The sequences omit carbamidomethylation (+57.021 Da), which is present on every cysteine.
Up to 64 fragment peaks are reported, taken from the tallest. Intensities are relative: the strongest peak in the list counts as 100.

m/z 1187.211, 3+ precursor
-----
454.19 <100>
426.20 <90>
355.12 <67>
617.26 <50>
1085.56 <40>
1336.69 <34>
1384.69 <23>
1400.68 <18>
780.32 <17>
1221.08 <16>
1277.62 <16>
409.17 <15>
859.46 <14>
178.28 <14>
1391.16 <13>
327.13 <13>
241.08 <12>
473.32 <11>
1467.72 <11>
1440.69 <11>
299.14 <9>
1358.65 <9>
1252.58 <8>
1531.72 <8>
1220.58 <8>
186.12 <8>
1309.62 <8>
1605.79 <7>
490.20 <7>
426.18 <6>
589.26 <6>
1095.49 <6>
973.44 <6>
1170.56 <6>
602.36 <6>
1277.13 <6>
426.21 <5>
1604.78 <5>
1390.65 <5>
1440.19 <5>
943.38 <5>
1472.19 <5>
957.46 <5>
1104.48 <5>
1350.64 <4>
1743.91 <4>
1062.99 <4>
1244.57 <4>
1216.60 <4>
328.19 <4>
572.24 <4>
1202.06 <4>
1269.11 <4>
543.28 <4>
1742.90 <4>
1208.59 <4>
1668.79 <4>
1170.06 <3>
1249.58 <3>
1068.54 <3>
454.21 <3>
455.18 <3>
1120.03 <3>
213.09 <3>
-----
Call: [Gln->pyro-Glu]-QENVYYYITTLNENYHM[Oxidation]PAMPEGAEEGIRK
Estimated confidence: high
Mods: cyclisation to pyroglutamate on the N-terminus and oxidation on M17; Matched intensity: 74%; Backbone bonds with an ion: 16 of 29; Protein: Pyruvate dehydrogenase E1 component (aceE, P0AFG9); Location: 683-712; Species: Escherichia coli
Marked peaks:
213.09	a2
241.08	b2
327.13	a3
355.12	b3
426.20	a4
454.19	b4
473.32	y4
490.20	internal YYY
543.28	y10²⁺
589.26	a5
602.36	y5
617.26	b5
780.32	b6
859.46	y8
943.38	b7
1068.54	y10-NH3
1085.56	y10
1170.06	y21-CH4SO²⁺
1170.56	y21-CH4SO²⁺ iso1
1202.06	y21²⁺
1216.60	y11
1220.58	y22-CH4SO²⁺
1221.08	y22-CH4SO²⁺ iso1
1252.58	y22²⁺
1358.65	y24-CH4SO²⁺
1384.69	y13
1390.65	y24²⁺
1391.16	y24²⁺ iso1
1440.19	y25-CH4SO²⁺
1440.69	y25-CH4SO²⁺ iso1
1467.72	y14-CH4SO
1472.19	y25²⁺
1531.72	y14
1604.78	y15-CH4SO
1605.79	y15-CH4SO iso1
1668.79	y15

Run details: Sample from Escherichia coli. Anti-FLAG pulldown with TEV elution; sulfo-SDA crosslinking (50-1000 µM) with UV stimulation at 365 nm; LysC/trypsin digestion; Superdex peptide SEC fractionation; nanoLC on 50 cm EASY-Spray C18; Orbitrap Fusion Lumos DDA with HCD; xiSEARCH. Sample conditions: run type: fraction series; strain: K12; material: affinity pull-down eluate from cell lysate; genotype: SPA-tagged yacL; treatment: anti-FLAG pull-down, bait YacL; extract: sulfo-SDA crosslinked tryptic peptides, peptide size exclusion fraction; fraction: SEC fraction 06. Proteins were proteolysed with trypsin. Note that the instrument was Orbitrap Fusion Lumos.